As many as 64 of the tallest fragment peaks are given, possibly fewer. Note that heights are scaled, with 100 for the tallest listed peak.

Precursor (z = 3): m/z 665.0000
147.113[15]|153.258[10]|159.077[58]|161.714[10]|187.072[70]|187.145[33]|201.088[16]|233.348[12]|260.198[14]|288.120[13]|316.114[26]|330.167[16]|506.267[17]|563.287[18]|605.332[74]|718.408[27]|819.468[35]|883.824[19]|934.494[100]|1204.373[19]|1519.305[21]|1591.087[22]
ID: DAEEAISQTIDTIVDMIK as its M+1 isotope, probability 85%
Mods: none
Elemental formula: C84H142N20O33S
Calculated monoisotopic mass: 1990.9769 Da
Explained intensity: 70%
Bonds covered: 8 of 17
Organism: Homo sapiens
Order not shown by the fragments: D1-A2, E4-I10, T12-I13, D15-M16
Matched peaks:
y1 147.113
a2 159.077
b2 187.072
internal AE 201.088
y2 260.198
a3 288.120
b3 316.114
internal TID 330.167
y4 506.267
y5 605.332
y7 819.468
y8 934.494

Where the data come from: Source species: Homo sapiens. Enzyme used for proteolysis: trypsin. Which fragmentation method? HCD.